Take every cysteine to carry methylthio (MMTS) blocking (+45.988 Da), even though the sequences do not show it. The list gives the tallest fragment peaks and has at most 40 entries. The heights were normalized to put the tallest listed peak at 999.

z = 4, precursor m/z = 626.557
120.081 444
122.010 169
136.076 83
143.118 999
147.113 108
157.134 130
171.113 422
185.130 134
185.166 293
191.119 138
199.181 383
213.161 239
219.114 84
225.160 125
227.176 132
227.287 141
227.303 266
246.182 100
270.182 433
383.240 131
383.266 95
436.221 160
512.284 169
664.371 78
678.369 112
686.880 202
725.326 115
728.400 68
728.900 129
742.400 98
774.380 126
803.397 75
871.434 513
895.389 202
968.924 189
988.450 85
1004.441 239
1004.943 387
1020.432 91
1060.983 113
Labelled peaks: no assignments
Matches: unassigned

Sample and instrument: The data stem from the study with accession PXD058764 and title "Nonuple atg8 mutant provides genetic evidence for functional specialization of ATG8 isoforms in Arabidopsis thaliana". The biological source of the sample is Arabidopsis thaliana. Sample conditions: strain: Col-0; material: seedlings, 7-day-old; extract: streptavidin pull-down of biotinylated proteins, on-bead trypsin digest. Digest: trypsin. Instrument: Orbitrap Exploris 480 (fragmentation by HCD).